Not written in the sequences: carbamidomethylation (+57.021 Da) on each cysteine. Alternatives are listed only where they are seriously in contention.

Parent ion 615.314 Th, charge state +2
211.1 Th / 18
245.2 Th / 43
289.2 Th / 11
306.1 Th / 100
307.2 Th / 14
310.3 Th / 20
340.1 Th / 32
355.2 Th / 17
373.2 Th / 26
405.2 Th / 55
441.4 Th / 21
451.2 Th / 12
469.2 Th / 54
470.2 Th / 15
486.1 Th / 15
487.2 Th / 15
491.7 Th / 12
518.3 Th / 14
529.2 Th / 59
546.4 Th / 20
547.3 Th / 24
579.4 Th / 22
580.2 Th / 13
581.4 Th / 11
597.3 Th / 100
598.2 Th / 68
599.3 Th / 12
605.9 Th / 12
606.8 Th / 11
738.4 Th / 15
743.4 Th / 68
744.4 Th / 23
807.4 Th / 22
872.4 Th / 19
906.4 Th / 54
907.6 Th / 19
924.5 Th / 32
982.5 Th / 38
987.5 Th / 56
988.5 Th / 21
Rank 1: EIDEQPLVMR
Estimated probability: 0.99
Monoisotopic mass: 1228.6122 Da | Explained intensity: 59% | Backbone bonds with an ion: 6 of 9 | From protein: Glutamine--fructose-6-phosphate aminotransferase [isomerizing] (glmS, A0A7W0BZ12) | Protein positions: 255-264 | Taxon: Thermaerobacillus caldiproteolyticus | Precursor neutral mass: 1228.613 Da | Order taken from the database: E1-I2, Q5-P6, M9-R10
Peak labels:
211.1 Th / 18 = unknown
245.2 Th / 43 = unknown
289.2 Th / 11 = y2-NH3
306.1 Th / 100 = y2
307.2 Th / 14 = unknown
310.3 Th / 20 = unknown
340.1 Th / 32 = b3-H2O
355.2 Th / 17 = unknown
373.2 Th / 26 = unknown
405.2 Th / 55 = y3
441.4 Th / 21 = unknown
451.2 Th / 12 = unknown
469.2 Th / 54 = b4-H2O
470.2 Th / 15 = b4-H2O M+1
486.1 Th / 15 = unknown
487.2 Th / 15 = b4
491.7 Th / 12 = unknown
518.3 Th / 14 = y4
529.2 Th / 59 = unknown
546.4 Th / 20 = unknown
547.3 Th / 24 = unknown
579.4 Th / 22 = unknown
580.2 Th / 13 = unknown
581.4 Th / 11 = unknown
597.3 Th / 100 = b5-H2O
598.2 Th / 68 = unknown
599.3 Th / 12 = unknown
605.9 Th / 12 = unknown
606.8 Th / 11 = unknown
738.4 Th / 15 = unknown
743.4 Th / 68 = y6
744.4 Th / 23 = y6 M+1
807.4 Th / 22 = b7-H2O
872.4 Th / 19 = y7
906.4 Th / 54 = b8-H2O
907.6 Th / 19 = b8-H2O M+1
924.5 Th / 32 = b8
982.5 Th / 38 = unknown
987.5 Th / 56 = y8
988.5 Th / 21 = y8 M+1

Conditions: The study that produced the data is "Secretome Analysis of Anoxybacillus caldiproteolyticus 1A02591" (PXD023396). The analysed material came from Thermaerobacillus caldiproteolyticus. The sample: strain: 1A02591; material: culture supernatant (secretome); medium: casein medium (0.3% casein, 0.2% yeast extract, artificial seawater, pH 7.5); time: 12 h growth at 55°C; extract: TCA/acetone precipitated proteins, trypsin digest; genome: JAEILW000000000. Enzyme used for proteolysis: trypsin. Spectra were acquired by CID fragmentation; the instrument was LTQ Orbitrap Elite. Fragment m/z values are accurate only to about 0.5.